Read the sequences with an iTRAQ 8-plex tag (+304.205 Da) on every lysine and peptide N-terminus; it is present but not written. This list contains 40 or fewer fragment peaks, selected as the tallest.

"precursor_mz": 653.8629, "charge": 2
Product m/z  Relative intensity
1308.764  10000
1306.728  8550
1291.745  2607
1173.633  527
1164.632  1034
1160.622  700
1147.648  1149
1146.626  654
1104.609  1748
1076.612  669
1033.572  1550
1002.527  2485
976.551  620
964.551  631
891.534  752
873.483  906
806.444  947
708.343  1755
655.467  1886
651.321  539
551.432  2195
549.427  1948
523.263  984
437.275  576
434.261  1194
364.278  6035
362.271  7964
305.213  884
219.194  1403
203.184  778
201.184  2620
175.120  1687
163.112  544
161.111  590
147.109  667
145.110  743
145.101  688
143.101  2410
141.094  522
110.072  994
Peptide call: no confident match
Neutral mass: 1305.711 Da

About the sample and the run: The sample was prepared from Homo sapiens. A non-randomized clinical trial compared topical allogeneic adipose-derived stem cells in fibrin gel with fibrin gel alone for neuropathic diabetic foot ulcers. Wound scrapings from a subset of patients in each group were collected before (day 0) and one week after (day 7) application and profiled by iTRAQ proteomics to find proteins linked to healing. Cleaved with trypsin. Instrument used: Q Exactive. The software merged each recognised isotope cluster into one peak at charge 1.